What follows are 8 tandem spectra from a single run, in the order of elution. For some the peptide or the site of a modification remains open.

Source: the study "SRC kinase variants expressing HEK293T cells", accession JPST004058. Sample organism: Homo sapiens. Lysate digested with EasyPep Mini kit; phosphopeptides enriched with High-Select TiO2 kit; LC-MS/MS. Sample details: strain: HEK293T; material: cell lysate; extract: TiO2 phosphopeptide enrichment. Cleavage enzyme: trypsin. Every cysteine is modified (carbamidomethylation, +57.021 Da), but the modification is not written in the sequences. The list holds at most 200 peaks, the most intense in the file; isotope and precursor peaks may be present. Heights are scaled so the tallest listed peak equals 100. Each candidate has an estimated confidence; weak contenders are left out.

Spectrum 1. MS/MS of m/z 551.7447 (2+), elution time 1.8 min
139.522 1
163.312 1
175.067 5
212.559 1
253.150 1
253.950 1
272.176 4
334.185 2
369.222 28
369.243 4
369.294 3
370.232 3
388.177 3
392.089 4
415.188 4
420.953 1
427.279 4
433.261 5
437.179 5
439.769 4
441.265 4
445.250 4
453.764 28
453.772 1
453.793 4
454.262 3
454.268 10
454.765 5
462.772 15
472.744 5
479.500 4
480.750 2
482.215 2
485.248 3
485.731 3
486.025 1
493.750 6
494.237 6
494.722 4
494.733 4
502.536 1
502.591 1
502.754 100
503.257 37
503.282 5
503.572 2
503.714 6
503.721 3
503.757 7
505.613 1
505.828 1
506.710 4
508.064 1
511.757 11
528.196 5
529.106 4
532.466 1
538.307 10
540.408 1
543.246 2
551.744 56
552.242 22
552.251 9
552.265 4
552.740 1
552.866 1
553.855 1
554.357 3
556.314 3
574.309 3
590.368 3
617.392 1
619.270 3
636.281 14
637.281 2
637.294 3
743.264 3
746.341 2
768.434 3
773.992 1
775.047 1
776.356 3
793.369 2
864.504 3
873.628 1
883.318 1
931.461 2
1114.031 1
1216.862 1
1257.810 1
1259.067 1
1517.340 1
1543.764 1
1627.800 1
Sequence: T[Phospho]KSRT[Phospho]PPR (0.50) or TKS[Phospho]RT[Phospho]PPR (0.30) or T[Phospho]KS[Phospho]RTPPR (0.10)
Same sequence; the site is what is uncertain.
Assigned peaks (best match): 272.176 y2, 369.222 y3, 793.369 y6, 776.356 y6-NH3, 388.177 y6-H2O++, 636.281 b5-H3PO4, 502.754 precursor-H3PO4++, 551.744 precursor++, 503.257 precursor-H3PO4++ 13C, 552.242 precursor++ 13C, 552.251 precursor++ 13C, 552.740 precursor++ 13C2, 637.281 b5-H3PO4 13C

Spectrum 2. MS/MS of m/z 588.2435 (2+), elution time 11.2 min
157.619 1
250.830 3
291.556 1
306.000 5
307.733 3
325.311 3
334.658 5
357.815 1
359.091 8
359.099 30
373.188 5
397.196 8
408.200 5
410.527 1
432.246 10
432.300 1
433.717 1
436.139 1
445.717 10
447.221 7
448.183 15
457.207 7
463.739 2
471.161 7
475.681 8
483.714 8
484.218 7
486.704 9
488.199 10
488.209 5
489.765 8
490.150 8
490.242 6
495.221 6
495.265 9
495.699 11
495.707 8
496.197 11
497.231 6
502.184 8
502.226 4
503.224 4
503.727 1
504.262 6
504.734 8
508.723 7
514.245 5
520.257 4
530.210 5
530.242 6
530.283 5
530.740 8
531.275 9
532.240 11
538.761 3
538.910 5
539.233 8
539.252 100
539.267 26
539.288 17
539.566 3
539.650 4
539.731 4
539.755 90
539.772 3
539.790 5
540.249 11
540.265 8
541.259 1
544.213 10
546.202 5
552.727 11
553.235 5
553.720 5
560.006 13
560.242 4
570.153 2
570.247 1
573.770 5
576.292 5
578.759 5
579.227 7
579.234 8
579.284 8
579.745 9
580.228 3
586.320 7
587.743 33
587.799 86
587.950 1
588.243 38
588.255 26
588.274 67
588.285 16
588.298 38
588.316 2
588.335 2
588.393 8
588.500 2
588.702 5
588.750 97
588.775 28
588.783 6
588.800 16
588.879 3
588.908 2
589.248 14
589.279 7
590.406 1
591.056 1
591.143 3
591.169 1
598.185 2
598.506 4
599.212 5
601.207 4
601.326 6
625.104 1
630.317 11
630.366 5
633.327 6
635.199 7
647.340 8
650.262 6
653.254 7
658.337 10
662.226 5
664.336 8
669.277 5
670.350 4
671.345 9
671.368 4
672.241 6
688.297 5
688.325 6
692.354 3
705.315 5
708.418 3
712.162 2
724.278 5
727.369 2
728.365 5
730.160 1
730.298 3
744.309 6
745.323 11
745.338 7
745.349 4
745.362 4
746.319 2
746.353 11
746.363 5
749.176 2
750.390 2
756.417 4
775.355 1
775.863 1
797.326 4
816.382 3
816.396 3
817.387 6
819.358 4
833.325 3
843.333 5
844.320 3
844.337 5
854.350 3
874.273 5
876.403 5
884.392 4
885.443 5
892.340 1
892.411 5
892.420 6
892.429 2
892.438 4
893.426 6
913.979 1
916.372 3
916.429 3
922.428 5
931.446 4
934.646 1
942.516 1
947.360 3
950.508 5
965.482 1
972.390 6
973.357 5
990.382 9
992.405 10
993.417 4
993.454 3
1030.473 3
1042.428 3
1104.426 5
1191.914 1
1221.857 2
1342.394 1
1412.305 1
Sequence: ANFDKES[Phospho]ER (0.99)
Chemical formula: C45H71N14O21P | Cleavages seen: 5 of 8 | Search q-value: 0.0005
Assigned peaks: 471.161 y3, 843.333 y6, 990.382 y7, 495.699 y7++, 1104.426 y8, 552.727 y8++, 448.183 b4, 705.315 b6, 373.188 y3-H3PO4, 502.226 y4-H3PO4, 630.317 y5-H3PO4, 745.338 y6-H3PO4, 892.420 y7-H3PO4, 972.390 y7-H2O, 973.357 y7-NH3, 486.704 y7-H2O++, 544.213 y8-NH3++, 688.297 b6-NH3, 539.252 precursor-H3PO4++, 579.234 precursor-H2O++, 588.243 precursor++, 496.197 y7++ 13C, 844.337 y6 13C, 893.426 y7-H3PO4 13C

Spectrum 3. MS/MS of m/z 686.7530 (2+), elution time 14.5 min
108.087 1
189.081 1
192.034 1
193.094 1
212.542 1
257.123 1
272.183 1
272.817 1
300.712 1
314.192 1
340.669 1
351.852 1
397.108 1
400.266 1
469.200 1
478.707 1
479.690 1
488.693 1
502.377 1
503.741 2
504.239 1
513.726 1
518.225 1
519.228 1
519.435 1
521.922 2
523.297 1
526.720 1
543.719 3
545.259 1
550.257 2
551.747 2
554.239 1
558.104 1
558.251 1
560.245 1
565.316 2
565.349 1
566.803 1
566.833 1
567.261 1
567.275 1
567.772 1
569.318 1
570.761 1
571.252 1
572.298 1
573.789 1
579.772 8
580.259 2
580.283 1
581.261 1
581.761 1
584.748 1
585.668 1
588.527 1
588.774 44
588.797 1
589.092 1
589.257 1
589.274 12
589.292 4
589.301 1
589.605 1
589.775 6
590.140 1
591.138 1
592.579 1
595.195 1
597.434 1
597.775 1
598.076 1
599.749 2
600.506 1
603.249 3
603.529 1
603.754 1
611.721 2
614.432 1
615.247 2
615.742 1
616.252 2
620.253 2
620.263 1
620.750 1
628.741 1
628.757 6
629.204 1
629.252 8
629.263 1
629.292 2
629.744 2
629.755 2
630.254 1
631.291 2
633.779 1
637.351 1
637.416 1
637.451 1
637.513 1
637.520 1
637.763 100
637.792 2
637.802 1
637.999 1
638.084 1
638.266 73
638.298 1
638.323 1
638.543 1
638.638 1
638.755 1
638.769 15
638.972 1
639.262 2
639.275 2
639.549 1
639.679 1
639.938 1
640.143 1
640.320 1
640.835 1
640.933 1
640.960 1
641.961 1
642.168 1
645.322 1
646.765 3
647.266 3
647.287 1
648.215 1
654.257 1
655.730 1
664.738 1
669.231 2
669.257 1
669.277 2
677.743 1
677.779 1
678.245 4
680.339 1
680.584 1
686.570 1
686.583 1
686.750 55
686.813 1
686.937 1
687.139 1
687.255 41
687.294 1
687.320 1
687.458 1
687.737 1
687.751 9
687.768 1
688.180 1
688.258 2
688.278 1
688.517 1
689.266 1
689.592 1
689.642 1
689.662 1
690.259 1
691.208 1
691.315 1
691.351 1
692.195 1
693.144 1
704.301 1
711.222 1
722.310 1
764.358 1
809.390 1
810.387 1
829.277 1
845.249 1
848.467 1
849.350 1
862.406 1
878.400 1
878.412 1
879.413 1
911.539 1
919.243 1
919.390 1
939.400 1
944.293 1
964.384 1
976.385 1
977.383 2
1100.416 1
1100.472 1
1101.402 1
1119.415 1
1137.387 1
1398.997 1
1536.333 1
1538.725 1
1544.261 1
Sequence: S[Phospho]TQS[Phospho]EDFSRR (0.60) or S[Phospho]TQSEDFS[Phospho]RR (0.25) or STQS[Phospho]EDFS[Phospho]RR (0.05)
Same sequence; the site is what is uncertain.
Assigned peaks (best match): 565.316 y4, 680.339 y5, 809.390 y6, 976.385 y7, 488.693 y7++, 603.249 y9++, 397.108 b3, 693.144 b5, 314.192 y2-NH3, 878.412 y7-H3PO4, 479.690 y7-H2O++, 503.741 y8-H3PO4++, 543.719 y8-H2O++, 944.293 b8-H3PO4, 1100.416 b9-H3PO4, 637.763 precursor-H3PO4++, 677.743 precursor-H2O++, 678.245 precursor-NH3++, 686.750 precursor++, 504.239 y8-H3PO4++ 13C, 603.754 y9++ 13C

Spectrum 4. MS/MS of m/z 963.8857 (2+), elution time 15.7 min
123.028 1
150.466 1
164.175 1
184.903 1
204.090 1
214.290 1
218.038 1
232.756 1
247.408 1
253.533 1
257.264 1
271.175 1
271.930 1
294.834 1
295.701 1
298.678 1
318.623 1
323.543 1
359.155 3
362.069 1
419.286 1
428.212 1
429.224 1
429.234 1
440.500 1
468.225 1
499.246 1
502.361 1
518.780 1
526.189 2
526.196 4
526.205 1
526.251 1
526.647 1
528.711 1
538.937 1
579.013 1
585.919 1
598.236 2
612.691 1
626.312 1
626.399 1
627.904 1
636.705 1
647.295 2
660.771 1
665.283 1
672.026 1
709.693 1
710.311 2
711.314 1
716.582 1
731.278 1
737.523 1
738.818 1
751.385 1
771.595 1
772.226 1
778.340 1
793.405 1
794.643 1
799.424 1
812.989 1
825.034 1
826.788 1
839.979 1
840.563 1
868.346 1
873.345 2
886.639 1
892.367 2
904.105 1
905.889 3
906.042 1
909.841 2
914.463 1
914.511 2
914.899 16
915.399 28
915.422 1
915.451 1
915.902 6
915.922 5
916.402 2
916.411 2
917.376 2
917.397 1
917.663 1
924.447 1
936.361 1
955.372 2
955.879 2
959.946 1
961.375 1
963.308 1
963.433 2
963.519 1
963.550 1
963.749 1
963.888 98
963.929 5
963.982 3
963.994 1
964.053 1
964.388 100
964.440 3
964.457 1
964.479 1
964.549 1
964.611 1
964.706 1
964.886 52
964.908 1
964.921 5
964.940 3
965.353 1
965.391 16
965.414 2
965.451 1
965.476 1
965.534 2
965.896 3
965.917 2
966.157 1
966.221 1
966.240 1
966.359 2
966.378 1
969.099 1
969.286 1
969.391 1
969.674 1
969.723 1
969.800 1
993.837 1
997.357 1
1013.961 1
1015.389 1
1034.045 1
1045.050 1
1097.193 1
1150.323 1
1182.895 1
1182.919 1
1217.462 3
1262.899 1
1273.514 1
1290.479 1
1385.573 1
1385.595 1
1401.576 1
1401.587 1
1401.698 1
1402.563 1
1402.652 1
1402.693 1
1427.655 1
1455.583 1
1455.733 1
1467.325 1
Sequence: GSETGSETHESDLAPS[Phospho]DK (0.90)
Chemical formula: C73H116N21O38P | Cleavages seen: 3 of 17 | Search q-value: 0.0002
Assigned peaks: 526.189 y4, 710.311 y6, 1015.389 b10, 1217.462 b12, 1401.576 b14, 428.212 y4-H3PO4, 499.246 y5-H3PO4, 778.340 y15-H3PO4++, 731.278 b8-H2O, 868.346 b9-H2O, 914.899 precursor-H3PO4++, 955.372 precursor-NH3++, 963.888 precursor++, 711.314 y6 13C, 915.399 precursor-H3PO4++ 13C, 915.902 precursor-H3PO4++ 13C2, 916.402 precursor-H3PO4++ 13C3, 916.411 precursor-H3PO4++ 13C3, 955.879 precursor-NH3++ 13C

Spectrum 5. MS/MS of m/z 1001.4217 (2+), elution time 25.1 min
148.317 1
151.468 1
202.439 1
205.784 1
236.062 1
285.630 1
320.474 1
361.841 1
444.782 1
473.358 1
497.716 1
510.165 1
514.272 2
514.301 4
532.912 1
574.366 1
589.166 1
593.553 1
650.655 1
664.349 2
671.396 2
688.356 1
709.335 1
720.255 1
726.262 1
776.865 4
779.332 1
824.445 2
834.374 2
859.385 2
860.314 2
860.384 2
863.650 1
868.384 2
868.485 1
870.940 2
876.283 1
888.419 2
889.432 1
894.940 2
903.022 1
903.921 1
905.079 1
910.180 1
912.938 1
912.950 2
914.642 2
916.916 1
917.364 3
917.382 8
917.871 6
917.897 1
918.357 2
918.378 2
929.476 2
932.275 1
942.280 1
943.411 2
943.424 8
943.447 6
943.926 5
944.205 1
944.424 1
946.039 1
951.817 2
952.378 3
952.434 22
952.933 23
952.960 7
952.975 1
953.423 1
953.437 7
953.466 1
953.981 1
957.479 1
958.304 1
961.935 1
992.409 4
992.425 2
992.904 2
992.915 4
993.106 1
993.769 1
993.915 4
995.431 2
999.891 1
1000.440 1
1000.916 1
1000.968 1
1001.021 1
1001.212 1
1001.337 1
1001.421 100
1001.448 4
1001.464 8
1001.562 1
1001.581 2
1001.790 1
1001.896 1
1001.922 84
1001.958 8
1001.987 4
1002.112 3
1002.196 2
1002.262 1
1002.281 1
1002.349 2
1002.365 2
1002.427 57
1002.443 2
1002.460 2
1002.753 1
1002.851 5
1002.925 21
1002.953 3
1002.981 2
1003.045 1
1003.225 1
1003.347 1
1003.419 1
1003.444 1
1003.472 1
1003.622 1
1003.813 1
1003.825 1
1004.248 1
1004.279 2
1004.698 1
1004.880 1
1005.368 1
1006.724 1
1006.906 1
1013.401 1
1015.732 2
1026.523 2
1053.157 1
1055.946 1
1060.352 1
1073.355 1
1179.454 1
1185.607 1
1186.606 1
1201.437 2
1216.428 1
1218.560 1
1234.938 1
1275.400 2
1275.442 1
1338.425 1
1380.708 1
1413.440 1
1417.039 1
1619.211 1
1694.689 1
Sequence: APSDS[Phospho]S[Phospho]LGTPSDGRPELR (0.25) or APS[Phospho]DSSLGT[Phospho]PSDGRPELR (0.20) or APS[Phospho]DS[Phospho]SLGTPSDGRPELR (0.20) or APS[Phospho]DSS[Phospho]LGTPSDGRPELR (0.15) or none of these (0.20)
Same sequence; the site is what is uncertain.
Assigned peaks (best match): 514.301 y4, 929.476 y8, 1026.523 y9, 917.382 y16++, 1073.355 b10, 1275.400 b12, 824.445 y7-H2O, 868.384 y16-H3PO4++, 916.916 y17-H3PO4++, 720.255 b7-H3PO4, 958.304 b9-H2O, 952.434 precursor-H3PO4++, 992.409 precursor-H2O++, 1001.421 precursor++, 952.933 precursor-H3PO4++ 13C, 992.904 precursor-H2O++ 13C, 992.915 precursor-H2O++ 13C

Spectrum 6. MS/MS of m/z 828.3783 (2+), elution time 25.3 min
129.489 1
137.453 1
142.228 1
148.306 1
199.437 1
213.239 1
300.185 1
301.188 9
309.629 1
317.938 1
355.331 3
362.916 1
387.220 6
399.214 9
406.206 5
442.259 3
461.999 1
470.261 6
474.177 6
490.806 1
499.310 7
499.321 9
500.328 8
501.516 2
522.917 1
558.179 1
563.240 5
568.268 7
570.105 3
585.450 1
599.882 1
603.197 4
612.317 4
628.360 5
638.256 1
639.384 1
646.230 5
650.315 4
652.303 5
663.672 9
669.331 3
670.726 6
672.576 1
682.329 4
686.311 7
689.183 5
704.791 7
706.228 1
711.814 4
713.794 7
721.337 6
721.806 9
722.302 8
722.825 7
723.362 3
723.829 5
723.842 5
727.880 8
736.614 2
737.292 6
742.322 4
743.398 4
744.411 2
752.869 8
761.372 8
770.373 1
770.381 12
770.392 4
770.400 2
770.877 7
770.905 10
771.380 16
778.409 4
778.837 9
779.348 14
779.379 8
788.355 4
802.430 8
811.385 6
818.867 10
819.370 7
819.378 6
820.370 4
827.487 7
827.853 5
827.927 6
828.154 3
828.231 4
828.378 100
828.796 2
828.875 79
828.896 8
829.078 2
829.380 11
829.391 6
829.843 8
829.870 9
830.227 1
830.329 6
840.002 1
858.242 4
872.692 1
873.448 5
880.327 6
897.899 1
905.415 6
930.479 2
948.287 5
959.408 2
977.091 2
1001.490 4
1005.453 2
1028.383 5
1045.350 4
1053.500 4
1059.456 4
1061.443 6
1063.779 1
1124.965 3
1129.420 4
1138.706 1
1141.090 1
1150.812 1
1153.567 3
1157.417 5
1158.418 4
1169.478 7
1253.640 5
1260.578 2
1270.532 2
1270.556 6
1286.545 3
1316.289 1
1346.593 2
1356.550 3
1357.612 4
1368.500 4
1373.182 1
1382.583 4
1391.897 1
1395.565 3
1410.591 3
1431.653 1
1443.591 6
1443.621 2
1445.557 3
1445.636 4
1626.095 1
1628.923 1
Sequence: VLSS[Phospho]TSEEDEPGVVK (0.50) or VLSST[Phospho]SEEDEPGVVK (0.25) or VLSSTS[Phospho]EEDEPGVVK (0.20)
Same sequence; the site is what is uncertain.
Assigned peaks (best match): 499.321 y5, 628.360 y6, 743.398 y7, 1001.490 y9, 1356.550 y12, 1443.591 y13, 778.837 y14++, 1028.383 b9, 1157.417 b10, 1410.591 b13, 713.794 y13-NH3++, 470.261 b5-H3PO4, 1059.456 b10-H3PO4, 1129.420 a10, 779.379 precursor-H3PO4++, 828.378 precursor++, 828.875 precursor++ 13C, 829.380 precursor++ 13C2, 1158.418 b10 13C

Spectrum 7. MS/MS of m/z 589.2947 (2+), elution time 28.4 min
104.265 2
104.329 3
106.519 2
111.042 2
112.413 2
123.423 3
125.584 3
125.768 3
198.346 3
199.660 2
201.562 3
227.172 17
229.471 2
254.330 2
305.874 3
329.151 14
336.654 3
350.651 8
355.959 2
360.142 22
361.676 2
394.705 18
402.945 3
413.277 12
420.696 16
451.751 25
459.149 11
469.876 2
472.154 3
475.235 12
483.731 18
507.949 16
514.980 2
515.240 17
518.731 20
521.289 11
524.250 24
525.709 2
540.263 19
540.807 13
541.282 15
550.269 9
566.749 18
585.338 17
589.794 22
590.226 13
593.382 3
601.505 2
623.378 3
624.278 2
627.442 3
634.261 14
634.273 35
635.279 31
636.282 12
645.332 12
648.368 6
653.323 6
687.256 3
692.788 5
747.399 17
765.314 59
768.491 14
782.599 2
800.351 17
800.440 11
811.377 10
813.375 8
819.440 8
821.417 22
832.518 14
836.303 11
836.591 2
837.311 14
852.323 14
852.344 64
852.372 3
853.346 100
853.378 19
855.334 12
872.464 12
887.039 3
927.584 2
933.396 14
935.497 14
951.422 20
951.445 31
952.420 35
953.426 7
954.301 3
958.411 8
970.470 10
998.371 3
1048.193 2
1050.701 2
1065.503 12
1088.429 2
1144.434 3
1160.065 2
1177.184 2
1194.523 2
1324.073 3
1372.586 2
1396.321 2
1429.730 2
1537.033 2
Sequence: LLVSMCQGNR (0.90)
Chemical formula: C47H84N16O15S2 | Cleavages seen: 4 of 9 | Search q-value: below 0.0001
Assigned peaks: 634.273 y5, 765.314 y6, 852.344 y7, 951.422 y8, 227.172 b2, 413.277 b4, 933.396 y8-H2O

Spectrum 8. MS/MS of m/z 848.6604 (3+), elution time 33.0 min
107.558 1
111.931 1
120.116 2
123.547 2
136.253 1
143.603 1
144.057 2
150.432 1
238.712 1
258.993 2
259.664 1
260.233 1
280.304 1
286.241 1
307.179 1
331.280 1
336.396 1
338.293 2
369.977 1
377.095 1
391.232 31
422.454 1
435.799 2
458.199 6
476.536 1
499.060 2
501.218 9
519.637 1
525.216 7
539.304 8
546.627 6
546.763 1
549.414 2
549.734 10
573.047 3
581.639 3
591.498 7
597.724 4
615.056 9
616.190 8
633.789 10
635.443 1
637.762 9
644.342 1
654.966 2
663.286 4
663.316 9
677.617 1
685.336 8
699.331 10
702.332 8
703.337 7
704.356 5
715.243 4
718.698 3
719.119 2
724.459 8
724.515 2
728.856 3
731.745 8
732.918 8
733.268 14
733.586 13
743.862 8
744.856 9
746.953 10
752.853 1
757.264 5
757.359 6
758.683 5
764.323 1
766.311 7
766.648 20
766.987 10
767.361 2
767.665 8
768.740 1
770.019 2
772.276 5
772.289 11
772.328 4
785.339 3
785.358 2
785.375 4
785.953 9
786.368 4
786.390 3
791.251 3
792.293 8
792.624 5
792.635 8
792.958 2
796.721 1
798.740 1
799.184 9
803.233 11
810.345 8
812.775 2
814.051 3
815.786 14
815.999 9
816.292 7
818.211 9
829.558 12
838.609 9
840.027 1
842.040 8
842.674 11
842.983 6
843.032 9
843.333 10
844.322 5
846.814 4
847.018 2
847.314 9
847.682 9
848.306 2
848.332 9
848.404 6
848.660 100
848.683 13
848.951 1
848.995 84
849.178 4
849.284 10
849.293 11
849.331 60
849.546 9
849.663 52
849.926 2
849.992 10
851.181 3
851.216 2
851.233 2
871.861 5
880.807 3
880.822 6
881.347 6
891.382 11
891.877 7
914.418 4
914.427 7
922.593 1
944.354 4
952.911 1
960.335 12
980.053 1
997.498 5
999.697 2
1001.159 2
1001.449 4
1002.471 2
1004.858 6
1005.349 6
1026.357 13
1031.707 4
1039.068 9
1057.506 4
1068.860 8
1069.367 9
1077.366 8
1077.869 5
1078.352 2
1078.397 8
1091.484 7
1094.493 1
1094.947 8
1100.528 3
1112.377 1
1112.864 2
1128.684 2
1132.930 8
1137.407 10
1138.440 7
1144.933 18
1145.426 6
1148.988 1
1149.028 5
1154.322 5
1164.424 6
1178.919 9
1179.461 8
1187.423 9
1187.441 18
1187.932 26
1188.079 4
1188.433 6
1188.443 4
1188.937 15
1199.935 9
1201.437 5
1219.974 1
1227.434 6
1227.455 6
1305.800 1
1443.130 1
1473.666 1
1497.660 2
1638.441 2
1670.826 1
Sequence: AVSGY[Phospho]QSHDDSSDNSECSFPFK (0.65) or AVSGYQS[Phospho]HDDSSDNSECSFPFK (0.10) or AVSGYQSHDDS[Phospho]SDNSECSFPFK (0.05) or none of these (0.20)
Same sequence; the site is what is uncertain.
Assigned peaks (best match): 391.232 y3, 785.375 y6, 914.418 y7, 1001.449 y8, 501.218 y8++, 1187.441 y20++, 1227.434 b11, 715.243 b13++, 772.276 b14++, 815.786 b15++, 960.335 b17++, 1077.366 b19++, 767.361 y6-H2O, 549.734 y9-NH3++, 1178.919 y20-NH3++, 1068.860 b19-NH3++, 815.999 precursor-H3PO4+++, 842.674 precursor-H2O+++, 842.983 precursor-NH3+++, 848.660 precursor+++, 816.292 b15++ 13C, 848.995 precursor+++ 13C, 1069.367 b19-NH3++ 13C, 1077.869 b19++ 13C, 1187.932 y20++ 13C, 1188.433 y20++ 13C2, 1188.443 y20++ 13C2, 1188.937 y20++ 13C3